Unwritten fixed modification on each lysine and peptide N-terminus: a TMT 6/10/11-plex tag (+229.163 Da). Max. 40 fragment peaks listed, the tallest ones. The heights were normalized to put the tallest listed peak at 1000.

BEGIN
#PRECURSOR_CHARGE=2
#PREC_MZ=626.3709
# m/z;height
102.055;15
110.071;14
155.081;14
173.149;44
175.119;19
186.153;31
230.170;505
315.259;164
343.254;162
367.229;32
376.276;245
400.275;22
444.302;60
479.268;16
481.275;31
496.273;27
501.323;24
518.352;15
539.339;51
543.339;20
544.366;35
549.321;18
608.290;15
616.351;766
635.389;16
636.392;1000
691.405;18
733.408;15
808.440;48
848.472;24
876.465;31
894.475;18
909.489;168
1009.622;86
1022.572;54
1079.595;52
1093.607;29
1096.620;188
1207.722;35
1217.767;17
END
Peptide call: ITGDPYK - 99%
Calculated mass: 1250.7276 Da; Protein: Far upstream element-binding protein 1 (FUBP1, A0A8C0MP25); Residues: 258-264; Stretches of unproven order: none
Labelled peaks:
376.28 y1
539.34 y2
636.39 y3
808.44 y5
909.49 y6
343.25 b1
444.30 b2
501.32 b3
616.35 b4
876.47 b6
733.41 y4-H2O
315.26 a1
848.47 a6
230.17 tag ion

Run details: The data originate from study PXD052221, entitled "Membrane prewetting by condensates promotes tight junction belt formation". Sample from Canis lupus familiaris. Protease used: trypsin. The mass spectrometer used for acquisition was Orbitrap Fusion Lumos.